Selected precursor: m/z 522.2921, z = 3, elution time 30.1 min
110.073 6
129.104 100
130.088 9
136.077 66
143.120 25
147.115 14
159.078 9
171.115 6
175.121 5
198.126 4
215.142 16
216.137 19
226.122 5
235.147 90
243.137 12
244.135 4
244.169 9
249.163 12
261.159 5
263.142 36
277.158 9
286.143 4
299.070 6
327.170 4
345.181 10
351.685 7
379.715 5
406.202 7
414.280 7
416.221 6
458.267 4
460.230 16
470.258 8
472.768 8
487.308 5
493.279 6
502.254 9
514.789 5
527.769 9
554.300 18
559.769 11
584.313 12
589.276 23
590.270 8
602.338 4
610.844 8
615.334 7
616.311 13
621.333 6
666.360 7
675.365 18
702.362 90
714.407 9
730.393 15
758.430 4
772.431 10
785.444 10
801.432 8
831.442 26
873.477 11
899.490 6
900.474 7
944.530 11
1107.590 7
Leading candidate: SKEIYLTGDRPTGK (almost certain)
Modified residues: none
Chemical formula: C68H113N19O23
Precursor mass error: +18.4 ppm
Backbone bonds with an ion: 8 of 13
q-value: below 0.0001
Observed mass: 1563.854 Da
Order taken from the database: G8-G13
Peak identities:
129.104 → y1-H2O
130.088 → y1-NH3
136.077 → imm(Y)
147.115 → y1
198.126 → b2-H2O
216.137 → b2
327.170 → b3-H2O
345.181 → b3
406.202 → int. EIY
416.221 → y8++
458.267 → b4
472.768 → y9++
493.279 → y13+++
554.300 → y10++
610.844 → y11++
621.333 → b5
666.360 → y12-H2O++
675.365 → y12++
730.393 → y7
831.442 → y8
944.530 → y9
1107.590 → y10

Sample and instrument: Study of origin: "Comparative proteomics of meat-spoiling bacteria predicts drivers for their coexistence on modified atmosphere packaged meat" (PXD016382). Sample details: material: bacterial cells; medium: meat simulation medium; time: exponential growth phase. The peptides come from proteins digested with trypsin. Recorded with HCD fragmentation (instrument: Q Exactive HF-X).